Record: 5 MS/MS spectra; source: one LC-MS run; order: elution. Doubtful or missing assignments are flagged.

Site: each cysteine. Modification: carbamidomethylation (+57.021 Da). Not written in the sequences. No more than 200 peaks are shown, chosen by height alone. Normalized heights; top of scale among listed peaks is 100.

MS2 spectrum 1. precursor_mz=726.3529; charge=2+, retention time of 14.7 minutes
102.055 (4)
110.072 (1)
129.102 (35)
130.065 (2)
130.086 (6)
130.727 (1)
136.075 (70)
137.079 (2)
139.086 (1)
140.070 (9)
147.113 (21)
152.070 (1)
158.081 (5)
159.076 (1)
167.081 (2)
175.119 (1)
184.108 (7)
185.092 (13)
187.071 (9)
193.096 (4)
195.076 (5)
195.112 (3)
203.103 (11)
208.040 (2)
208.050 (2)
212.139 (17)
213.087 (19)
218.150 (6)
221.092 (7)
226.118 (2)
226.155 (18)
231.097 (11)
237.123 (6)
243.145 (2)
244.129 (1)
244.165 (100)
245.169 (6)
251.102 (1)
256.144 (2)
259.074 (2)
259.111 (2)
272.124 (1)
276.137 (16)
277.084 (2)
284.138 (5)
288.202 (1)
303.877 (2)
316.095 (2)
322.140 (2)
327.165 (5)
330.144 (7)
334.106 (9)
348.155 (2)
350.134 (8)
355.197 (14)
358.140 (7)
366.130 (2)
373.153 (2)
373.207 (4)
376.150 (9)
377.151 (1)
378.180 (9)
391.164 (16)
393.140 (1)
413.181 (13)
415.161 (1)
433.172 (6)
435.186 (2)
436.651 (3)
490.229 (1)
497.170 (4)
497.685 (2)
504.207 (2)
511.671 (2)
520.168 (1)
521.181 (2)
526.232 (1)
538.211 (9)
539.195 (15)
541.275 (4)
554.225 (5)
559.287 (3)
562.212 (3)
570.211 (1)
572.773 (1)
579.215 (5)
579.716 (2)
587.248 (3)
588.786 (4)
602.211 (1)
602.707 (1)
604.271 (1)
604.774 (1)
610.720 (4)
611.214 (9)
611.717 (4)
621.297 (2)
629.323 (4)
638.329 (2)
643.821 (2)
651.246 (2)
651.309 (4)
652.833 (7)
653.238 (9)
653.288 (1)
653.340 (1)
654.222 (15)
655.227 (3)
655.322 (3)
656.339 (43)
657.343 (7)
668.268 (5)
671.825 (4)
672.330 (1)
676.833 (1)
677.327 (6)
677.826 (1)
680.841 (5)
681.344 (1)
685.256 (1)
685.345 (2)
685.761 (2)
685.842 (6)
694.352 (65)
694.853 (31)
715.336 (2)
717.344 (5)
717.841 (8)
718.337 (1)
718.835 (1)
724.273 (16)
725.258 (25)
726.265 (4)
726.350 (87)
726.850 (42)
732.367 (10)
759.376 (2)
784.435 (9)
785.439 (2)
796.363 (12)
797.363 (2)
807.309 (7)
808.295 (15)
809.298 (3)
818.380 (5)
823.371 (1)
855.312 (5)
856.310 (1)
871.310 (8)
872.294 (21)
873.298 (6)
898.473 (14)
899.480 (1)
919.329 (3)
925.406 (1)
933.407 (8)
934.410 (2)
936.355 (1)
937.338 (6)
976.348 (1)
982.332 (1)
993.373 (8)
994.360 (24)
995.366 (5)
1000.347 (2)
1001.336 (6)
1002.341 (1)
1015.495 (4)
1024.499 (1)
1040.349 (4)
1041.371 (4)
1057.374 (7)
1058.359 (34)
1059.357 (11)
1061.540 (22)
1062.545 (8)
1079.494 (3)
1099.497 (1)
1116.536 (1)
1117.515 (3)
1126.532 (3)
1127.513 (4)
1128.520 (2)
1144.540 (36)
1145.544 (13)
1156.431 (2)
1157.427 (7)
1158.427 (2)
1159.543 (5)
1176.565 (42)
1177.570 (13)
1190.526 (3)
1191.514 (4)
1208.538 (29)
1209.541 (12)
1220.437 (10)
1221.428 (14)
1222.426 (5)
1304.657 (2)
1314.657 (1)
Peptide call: M[+15.9949]KN[+0.9840]YNKPWEPK
Match probability: 0.99
Other contenders: nothing close
Annotated peaks: 102.055 is imm(E), 129.102 is y1-H2O, 130.086 is y1-NH3, 136.075 is imm(Y), 137.079 is imm(Y) isotope, 147.113 is y1, 212.139 is b2-CH4SO, 226.155 is y2-H2O, 244.165 is y2, 245.169 is y2 isotope, 259.111 is b2-NH3, 276.137 is b2, 327.165 is b3-CH4SO, 355.197 is y3-H2O, 373.153 is b3-H2O, 373.207 is y3, 391.164 is b3, 393.140 is int(N[+0.9840]YN), 413.181 is int(PWE), 490.229 is b4-CH4SO, 526.232 is a4, 541.275 is y4-H2O, 554.225 is b4, 559.287 is y4, 588.786 is y9 2+, 604.271 is b5-CH4SO, 638.329 is y5-H2O, 651.246 is b5-NH3, 652.833 is y10 2+, 653.340 is y10 2+ isotope, 656.339 is y5, 657.343 is y5 isotope, 668.268 is b5, 694.352 is prec-CH4SO 2+, 694.853 is prec-CH4SO 2+ isotope, 717.344 is prec-H2O 2+, 717.841 is prec-NH3 2+, 718.337 is prec-NH3 2+ isotope, 718.835 is prec-NH3 2+ 2nd isotope, 726.350 is prec 2+, 726.850 is prec 2+ isotope, 732.367 is b6-CH4SO, 784.435 is y6, 785.439 is y6 isotope, 796.363 is b6, 797.363 is b6 isotope, 898.473 is y7, 899.480 is y7 isotope, 1015.495 is b8-CH4SO, 1061.540 is y8, 1062.545 is y8 isotope, 1079.494 is b8, 1144.540 is b9-CH4SO, 1145.544 is b9-CH4SO isotope, 1159.543 is y9-NH3, 1176.565 is y9, 1177.570 is y9 isotope, 1190.526 is b9-H2O, 1191.514 is b9-NH3, 1208.538 is b9, 1209.541 is b9 isotope, 1304.657 is y10

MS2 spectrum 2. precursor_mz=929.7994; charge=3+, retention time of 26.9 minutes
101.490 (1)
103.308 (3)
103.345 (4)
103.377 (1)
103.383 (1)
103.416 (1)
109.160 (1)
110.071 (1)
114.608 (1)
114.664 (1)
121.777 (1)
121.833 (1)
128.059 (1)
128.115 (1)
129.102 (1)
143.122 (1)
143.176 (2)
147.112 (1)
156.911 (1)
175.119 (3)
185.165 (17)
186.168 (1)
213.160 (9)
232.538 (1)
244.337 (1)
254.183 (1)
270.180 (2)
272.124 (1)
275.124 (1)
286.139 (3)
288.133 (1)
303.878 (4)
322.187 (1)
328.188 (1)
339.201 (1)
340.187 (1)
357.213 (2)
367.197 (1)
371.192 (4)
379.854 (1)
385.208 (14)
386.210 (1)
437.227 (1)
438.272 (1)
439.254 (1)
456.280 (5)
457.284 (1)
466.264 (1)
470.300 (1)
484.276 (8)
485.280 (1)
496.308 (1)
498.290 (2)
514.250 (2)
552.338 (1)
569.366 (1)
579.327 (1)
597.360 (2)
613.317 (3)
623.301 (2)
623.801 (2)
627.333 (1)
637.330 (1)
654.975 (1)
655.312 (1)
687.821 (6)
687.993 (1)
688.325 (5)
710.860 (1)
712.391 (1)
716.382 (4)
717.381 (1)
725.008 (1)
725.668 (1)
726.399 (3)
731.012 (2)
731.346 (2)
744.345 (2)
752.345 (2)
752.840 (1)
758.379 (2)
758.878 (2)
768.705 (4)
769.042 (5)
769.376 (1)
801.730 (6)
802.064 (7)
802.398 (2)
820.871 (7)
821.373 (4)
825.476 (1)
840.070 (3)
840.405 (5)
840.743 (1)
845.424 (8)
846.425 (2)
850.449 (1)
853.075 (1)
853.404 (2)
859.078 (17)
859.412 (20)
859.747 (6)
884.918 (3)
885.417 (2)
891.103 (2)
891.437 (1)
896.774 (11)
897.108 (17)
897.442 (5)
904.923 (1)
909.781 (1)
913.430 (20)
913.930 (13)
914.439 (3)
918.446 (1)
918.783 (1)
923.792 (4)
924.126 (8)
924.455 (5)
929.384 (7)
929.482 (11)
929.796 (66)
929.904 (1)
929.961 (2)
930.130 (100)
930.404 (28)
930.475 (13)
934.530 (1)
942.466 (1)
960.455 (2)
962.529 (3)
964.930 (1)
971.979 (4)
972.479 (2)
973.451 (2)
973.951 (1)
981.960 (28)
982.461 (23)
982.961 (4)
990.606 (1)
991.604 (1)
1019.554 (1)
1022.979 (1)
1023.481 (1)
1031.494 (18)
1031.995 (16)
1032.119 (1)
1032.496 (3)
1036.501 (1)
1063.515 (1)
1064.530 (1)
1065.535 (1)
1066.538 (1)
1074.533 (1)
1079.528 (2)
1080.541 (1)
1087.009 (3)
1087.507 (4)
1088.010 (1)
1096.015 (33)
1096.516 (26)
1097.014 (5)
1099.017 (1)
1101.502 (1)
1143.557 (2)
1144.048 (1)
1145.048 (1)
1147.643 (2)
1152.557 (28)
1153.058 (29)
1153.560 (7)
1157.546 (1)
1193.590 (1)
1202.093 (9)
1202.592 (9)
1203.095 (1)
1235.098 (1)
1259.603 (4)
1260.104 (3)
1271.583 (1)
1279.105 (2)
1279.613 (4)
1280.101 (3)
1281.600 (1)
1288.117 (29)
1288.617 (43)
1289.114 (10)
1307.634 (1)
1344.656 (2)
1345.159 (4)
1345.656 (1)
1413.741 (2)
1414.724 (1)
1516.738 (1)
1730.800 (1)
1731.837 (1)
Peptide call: VLGDVIEVHGKHEERQ[+0.9840]DEHGFISR
Match probability: 0.90
Other contenders: nothing close
Annotated peaks: 110.071 is imm(H), 175.119 is y1, 185.165 is a2, 186.168 is a2 isotope, 213.160 is b2, 270.180 is b3, 272.124 is int(GDV), 286.139 is int(LGD), 328.188 is int(DVI), 357.213 is a4, 367.197 is b4-H2O, 385.208 is b4, 386.210 is b4 isotope, 456.280 is a5, 457.284 is a5 isotope, 466.264 is b5-H2O, 484.276 is b5, 485.280 is b5 isotope, 569.366 is a6, 579.327 is y5, 597.360 is b6, 623.301 is y10 2+, 623.801 is y10 2+ isotope, 687.821 is y11 2+, 688.325 is y11 2+ isotope, 716.382 is y6, 717.381 is y6 isotope, 726.399 is b7, 752.345 is y12 2+, 752.840 is y12 2+ isotope, 820.871 is y13 2+, 821.373 is y13 2+ isotope, 825.476 is b8, 840.070 is y21 3+, 840.405 is y21 3+ isotope, 840.743 is y21 3+ 2nd isotope, 845.424 is y7, 846.425 is y7 isotope, 859.078 is y22 3+, 859.412 is y22 3+ isotope, 859.747 is y22 3+ 2nd isotope, 884.918 is y14 2+, 885.417 is y14 2+ isotope, 896.774 is y23 3+, 897.108 is y23 3+ isotope, 897.442 is y23 3+ 2nd isotope, 904.923 is y15-NH3 2+, 913.430 is y15 2+, 913.930 is y15 2+ isotope, 914.439 is y15 2+ 2nd isotope, 923.792 is prec-H2O 3+, 924.126 is prec-NH3 3+, 924.455 is prec-NH3 3+ isotope, 929.796 is prec 3+, 930.130 is prec 3+ isotope, 934.530 is a9, 960.455 is y8, 962.529 is b9, 971.979 is b17 2+, 972.479 is b17 2+ isotope, 973.451 is y16-NH3 2+, 973.951 is y16-NH3 2+ isotope, 981.960 is y16 2+, 982.461 is y16 2+ isotope, 982.961 is y16 2+ 2nd isotope, 1019.554 is b10, 1022.979 is y17-NH3 2+, 1023.481 is y17-NH3 2+ isotope, 1031.494 is y17 2+, 1031.995 is y17 2+ isotope, 1032.496 is y17 2+ 2nd isotope, 1036.501 is b18 2+, 1087.009 is y18-H2O 2+, 1087.507 is y18-H2O 2+ isotope, 1088.010 is y18-H2O 2+ 2nd isotope, 1096.015 is y18 2+, 1096.516 is y18 2+ isotope, 1097.014 is y18 2+ 2nd isotope, 1143.557 is y19-H2O 2+, 1147.643 is b11, 1152.557 is y19 2+, 1153.058 is y19 2+ isotope, 1153.560 is y19 2+ 2nd isotope, 1202.093 is y20 2+, 1202.592 is y20 2+ isotope, 1203.095 is y20 2+ 2nd isotope, 1259.603 is y21 2+, 1260.104 is y21 2+ isotope, 1279.105 is y22-H2O 2+, 1279.613 is y22-H2O 2+ isotope, 1288.117 is y22 2+, 1288.617 is y22 2+ isotope, 1289.114 is y22 2+ 2nd isotope, 1344.656 is y23 2+, 1345.159 is y23 2+ isotope, 1345.656 is y23 2+ 2nd isotope, 1413.741 is b13

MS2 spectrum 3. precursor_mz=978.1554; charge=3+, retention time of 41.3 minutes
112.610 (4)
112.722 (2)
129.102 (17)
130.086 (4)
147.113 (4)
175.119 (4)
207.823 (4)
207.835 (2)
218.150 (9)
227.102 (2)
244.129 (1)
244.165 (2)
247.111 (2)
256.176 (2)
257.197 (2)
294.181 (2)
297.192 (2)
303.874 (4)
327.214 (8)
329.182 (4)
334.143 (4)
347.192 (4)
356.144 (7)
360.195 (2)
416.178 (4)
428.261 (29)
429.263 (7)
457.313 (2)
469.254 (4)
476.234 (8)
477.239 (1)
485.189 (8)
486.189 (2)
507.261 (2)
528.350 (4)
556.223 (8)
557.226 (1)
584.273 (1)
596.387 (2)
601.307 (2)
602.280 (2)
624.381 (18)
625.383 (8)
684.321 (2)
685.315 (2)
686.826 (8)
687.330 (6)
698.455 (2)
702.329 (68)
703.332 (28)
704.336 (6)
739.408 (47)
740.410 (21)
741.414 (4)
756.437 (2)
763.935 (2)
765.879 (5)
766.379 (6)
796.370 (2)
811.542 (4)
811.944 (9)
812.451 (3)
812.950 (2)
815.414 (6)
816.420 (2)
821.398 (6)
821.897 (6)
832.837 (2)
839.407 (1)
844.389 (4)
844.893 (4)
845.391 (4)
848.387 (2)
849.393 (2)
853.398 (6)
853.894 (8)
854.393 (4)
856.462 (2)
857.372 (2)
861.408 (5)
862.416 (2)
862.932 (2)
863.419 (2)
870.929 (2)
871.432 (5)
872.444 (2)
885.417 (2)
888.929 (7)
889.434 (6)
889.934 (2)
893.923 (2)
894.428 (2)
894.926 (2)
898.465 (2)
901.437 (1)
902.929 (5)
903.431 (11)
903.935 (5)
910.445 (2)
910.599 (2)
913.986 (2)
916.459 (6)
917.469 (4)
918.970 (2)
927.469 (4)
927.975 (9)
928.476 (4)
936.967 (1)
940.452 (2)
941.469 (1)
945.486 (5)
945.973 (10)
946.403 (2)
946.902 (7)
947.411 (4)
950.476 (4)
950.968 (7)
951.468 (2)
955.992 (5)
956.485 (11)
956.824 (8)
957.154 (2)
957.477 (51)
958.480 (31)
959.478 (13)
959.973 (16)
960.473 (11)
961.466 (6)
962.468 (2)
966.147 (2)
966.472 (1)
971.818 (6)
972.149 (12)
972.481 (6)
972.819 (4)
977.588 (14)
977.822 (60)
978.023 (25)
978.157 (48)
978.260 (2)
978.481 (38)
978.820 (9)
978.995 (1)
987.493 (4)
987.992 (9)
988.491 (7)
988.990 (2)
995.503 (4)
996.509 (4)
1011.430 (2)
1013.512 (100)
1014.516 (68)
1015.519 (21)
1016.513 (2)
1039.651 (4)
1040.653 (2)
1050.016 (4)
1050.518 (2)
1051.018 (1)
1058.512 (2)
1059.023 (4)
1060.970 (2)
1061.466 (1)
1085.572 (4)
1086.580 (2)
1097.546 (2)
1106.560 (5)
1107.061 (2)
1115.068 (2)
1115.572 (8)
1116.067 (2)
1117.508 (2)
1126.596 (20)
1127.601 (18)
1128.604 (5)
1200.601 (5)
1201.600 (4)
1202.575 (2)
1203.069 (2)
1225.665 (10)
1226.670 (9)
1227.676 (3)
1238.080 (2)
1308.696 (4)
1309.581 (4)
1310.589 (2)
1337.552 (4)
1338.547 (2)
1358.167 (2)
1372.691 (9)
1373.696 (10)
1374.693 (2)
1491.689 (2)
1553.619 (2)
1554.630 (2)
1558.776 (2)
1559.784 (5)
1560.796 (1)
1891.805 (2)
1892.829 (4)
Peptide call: KKTVAGIIVEPIQ[+0.9840]SEGGDNHASDDFFR as its M+1 isotope
Match probability: 0.80
Other contenders: nothing close
Annotated peaks: 129.102 is b2 2+, 175.119 is y1, 257.197 is b2, 457.313 is b4, 469.254 is y3, 528.350 is b5, 698.455 is b7, 811.542 is b8, 832.837 is y15-H2O 2+, 857.372 is y7, 910.599 is b9, 946.902 is y17 2+, 947.411 is y17 2+ isotope, 971.818 is prec-H2O 3+, 972.149 is prec-H2O 3+ isotope, 972.481 is prec-H2O 3+ 2nd isotope, 972.819 is prec-H2O 3+ 3rd isotope, 977.822 is prec 3+, 978.157 is prec 3+ isotope, 1011.430 is y18 2+, 1039.651 is b10, 1040.653 is b10 isotope, 1060.970 is y19 2+, 1061.466 is y19 2+ isotope, 1117.508 is y20 2+, 1238.080 is y23 2+, 1337.552 is y12, 1338.547 is y12 isotope, 1553.619 is y14, 1554.630 is y14 isotope, 1892.829 is y17

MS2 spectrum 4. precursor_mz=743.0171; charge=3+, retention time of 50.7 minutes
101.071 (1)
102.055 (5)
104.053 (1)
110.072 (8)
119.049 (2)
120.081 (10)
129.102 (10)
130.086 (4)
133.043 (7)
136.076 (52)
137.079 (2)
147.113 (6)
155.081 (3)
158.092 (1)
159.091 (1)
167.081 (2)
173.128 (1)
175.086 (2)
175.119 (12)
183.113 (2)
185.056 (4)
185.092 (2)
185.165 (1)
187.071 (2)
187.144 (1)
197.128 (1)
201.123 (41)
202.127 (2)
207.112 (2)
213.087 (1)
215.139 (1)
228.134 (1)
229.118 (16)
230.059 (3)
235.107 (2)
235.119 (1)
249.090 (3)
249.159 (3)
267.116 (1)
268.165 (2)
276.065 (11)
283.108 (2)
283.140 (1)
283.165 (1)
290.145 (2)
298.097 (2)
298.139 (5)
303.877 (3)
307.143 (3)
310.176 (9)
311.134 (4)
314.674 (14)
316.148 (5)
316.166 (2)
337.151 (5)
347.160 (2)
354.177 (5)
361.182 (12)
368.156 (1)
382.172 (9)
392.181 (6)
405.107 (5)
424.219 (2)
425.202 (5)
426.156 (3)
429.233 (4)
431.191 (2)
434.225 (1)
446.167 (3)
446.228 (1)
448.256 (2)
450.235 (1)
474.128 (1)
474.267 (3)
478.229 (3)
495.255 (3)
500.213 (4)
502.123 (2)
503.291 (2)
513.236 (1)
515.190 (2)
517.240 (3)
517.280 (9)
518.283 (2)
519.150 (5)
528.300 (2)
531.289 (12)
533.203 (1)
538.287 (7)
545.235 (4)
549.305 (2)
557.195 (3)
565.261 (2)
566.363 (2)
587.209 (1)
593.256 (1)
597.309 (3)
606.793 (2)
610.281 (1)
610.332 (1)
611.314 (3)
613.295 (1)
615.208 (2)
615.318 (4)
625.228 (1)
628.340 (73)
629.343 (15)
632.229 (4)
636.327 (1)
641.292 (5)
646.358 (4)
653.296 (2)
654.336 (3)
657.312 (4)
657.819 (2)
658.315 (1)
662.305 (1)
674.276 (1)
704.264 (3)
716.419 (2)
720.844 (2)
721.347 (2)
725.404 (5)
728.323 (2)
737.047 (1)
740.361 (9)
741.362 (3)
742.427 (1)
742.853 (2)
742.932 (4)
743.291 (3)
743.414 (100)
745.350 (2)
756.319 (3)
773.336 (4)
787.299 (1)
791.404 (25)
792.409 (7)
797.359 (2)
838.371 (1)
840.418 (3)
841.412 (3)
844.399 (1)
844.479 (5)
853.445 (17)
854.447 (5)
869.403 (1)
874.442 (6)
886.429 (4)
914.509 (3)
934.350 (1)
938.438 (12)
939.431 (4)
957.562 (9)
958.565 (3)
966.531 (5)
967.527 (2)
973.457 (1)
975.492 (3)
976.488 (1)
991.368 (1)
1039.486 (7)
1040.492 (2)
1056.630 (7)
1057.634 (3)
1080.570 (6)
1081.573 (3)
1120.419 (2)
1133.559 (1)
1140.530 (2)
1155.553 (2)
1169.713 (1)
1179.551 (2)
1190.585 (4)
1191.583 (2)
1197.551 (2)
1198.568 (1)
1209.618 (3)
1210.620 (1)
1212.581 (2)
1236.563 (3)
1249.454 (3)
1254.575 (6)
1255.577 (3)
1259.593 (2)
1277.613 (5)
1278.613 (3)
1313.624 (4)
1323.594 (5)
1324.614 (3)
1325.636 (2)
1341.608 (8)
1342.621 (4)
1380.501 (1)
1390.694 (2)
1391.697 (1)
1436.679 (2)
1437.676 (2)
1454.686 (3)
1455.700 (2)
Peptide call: DLYAN[-17.0265]NVLSGGTTM[+15.9949]YPGIADR
Match probability: 0.35
Other contenders: DLYANN[-17.0265]VLSGGTTM[+15.9949]YPGIADR, 0.35
The site of the modification is ambiguous.
Annotated peaks under the best match: 104.053 is imm(M), 136.076 is imm(Y), 137.079 is imm(Y) isotope, 155.081 is int(PG), 158.092 is y1-NH3, 175.119 is y1, 187.071 is int(AD), 201.123 is a2, 202.127 is a2 isotope, 207.112 is int(YA-CO), 229.118 is b2, 235.107 is int(YA), 249.090 is int(TM[+15.9949]), 268.165 is int(PGI), 290.145 is y2, 311.134 is int(N[-17.0265]NV), 314.674 is y6 2+, 361.182 is y3, 382.172 is int(AN[-17.0265]NV), 392.181 is b3, 424.219 is int(N[-17.0265]NVL), 446.167 is int(YAN[-17.0265]N), 474.267 is y4, 531.289 is y5, 610.332 is y6-H2O, 611.314 is y6-NH3, 628.340 is y6, 629.343 is y6 isotope, 662.305 is y13-H2O 2+, 674.276 is b6, 756.319 is b7-NH3, 791.404 is y7, 792.409 is y7 isotope, 869.403 is b8-NH3, 874.442 is y8-CH4SO, 886.429 is b8, 938.438 is y8, 973.457 is b9, 975.492 is y9-CH4SO, 976.488 is y9-CH4SO isotope, 1039.486 is y9, 1040.492 is y9 isotope, 1133.559 is y11-CH4SO, 1140.530 is y10, 1179.551 is y11-H2O, 1190.585 is y12-CH4SO, 1191.583 is y12-CH4SO isotope, 1197.551 is y11, 1236.563 is y12-H2O, 1254.575 is y12, 1255.577 is y12 isotope, 1277.613 is y13-CH4SO, 1278.613 is y13-CH4SO isotope, 1323.594 is y13-H2O, 1341.608 is y13, 1342.621 is y13 isotope, 1390.694 is y14-CH4SO, 1391.697 is y14-CH4SO isotope, 1436.679 is y14-H2O, 1437.676 is y14-H2O isotope, 1454.686 is y14, 1455.700 is y14 isotope

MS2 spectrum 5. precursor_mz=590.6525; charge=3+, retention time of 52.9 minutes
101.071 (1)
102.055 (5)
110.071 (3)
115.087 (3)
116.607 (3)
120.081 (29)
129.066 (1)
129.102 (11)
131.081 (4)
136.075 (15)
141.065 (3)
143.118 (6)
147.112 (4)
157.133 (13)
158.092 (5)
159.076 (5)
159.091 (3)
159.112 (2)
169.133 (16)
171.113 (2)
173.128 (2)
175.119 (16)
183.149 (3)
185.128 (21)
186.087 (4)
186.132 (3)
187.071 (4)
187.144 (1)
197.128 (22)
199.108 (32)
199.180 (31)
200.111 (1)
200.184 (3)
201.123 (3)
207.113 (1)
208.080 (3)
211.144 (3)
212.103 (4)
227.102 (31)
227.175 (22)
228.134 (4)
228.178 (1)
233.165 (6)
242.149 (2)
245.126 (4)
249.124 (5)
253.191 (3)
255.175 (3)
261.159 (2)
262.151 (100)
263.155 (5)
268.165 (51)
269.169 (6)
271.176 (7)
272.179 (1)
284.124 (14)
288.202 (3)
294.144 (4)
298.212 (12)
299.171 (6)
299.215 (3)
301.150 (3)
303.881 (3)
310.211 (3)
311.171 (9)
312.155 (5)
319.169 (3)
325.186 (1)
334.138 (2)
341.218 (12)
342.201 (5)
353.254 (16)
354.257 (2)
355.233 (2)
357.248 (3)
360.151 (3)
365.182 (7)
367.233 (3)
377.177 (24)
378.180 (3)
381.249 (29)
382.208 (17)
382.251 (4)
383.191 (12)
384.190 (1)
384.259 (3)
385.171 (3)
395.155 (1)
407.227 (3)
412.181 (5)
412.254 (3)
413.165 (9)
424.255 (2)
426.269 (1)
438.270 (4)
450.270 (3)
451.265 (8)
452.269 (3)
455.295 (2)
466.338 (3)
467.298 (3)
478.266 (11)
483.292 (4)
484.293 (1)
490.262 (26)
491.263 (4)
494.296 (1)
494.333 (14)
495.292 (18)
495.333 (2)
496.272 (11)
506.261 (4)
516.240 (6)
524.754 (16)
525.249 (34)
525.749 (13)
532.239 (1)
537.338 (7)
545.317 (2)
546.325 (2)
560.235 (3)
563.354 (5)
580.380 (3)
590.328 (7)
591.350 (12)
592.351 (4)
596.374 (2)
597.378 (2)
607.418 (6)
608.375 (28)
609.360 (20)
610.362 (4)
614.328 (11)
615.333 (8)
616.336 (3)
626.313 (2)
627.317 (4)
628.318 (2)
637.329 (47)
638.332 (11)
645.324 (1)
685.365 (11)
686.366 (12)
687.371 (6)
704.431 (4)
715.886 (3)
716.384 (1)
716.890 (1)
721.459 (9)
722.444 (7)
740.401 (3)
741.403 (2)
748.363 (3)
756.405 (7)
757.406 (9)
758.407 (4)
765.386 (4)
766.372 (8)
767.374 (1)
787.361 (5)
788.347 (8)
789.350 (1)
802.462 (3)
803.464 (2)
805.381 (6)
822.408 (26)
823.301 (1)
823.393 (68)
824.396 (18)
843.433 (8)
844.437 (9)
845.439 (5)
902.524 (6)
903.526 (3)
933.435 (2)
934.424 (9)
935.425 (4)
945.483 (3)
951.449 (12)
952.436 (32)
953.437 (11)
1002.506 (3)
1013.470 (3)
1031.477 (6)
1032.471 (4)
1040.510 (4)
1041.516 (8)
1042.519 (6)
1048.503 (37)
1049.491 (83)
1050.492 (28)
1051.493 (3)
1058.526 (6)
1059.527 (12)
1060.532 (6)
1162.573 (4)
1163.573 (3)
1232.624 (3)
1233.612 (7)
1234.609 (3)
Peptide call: ILNPVAIPEGQ[+0.9840]FIDSR
Match probability: 0.95
Other contenders: nothing close
Annotated peaks: 102.055 is imm(E), 120.081 is imm(F), 143.118 is int(VA-CO), 157.133 is int(AI-CO), 158.092 is y1-NH3, 159.076 is int(EG-CO), 169.133 is int(PV-CO), 171.113 is int(VA), 175.119 is y1, 183.149 is int(IP-CO), 185.128 is int(AI), 186.132 is int(AI) isotope, 187.071 is int(EG), 197.128 is int(PV), 199.108 is int(PE-CO), 199.180 is a2, 200.111 is int(PE-CO) isotope, 200.184 is a2 isotope, 211.144 is int(IP), 212.103 is int(NP), 227.102 is int(PE), 227.175 is b2, 228.134 is int(LN), 228.178 is b2 isotope, 233.165 is int(FI-CO), 245.126 is y2-NH3, 261.159 is int(FI), 262.151 is y2, 263.155 is y2 isotope, 268.165 is int(PVA), 269.169 is int(PVA) isotope, 284.124 is int(PEG), 311.171 is int(NPV), 319.169 is y5 2+, 325.186 is int(LNP), 334.138 is int(GQ[+0.9840]F), 341.218 is b3, 360.151 is y3-NH3, 377.177 is y3, 378.180 is y3 isotope, 381.249 is int(PVAI), 382.208 is int(NPVA), 382.251 is int(PVAI) isotope, 413.165 is int(PEGQ[+0.9840]), 424.255 is int(LNPV), 438.270 is b4, 490.262 is y4, 491.263 is y4 isotope, 516.240 is y9-H2O 2+, 525.249 is y9 2+, 525.749 is y9 2+ isotope, 537.338 is b5, 560.235 is int(PEGQ[+0.9840]F), 580.380 is a6, 608.375 is b6, 637.329 is y5, 638.332 is y5 isotope, 704.431 is b7-NH3, 721.459 is b7, 748.363 is y6-H2O, 766.372 is y6, 767.374 is y6 isotope, 805.381 is y7-H2O, 823.393 is y7, 824.396 is y7 isotope, 934.424 is y8-H2O, 935.425 is y8-H2O isotope, 952.436 is y8, 953.437 is y8 isotope, 1031.477 is y9-H2O, 1049.491 is y9, 1050.492 is y9 isotope, 1051.493 is y9 2nd isotope, 1162.573 is y10, 1163.573 is y10 isotope, 1233.612 is y11, 1234.609 is y11 isotope

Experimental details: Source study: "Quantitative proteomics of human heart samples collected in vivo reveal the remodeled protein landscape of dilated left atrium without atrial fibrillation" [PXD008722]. Biological source: Homo sapiens. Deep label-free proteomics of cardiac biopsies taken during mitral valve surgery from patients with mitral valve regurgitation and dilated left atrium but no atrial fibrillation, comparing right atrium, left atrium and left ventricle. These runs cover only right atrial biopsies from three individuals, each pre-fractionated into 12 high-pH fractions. Sample conditions: material: right atrium biopsy; clinical group: mitral valve regurgitation; fraction: 6. Proteins were proteolysed with trypsin. The fragmentation method was HCD, and the measurements were made on Q Exactive.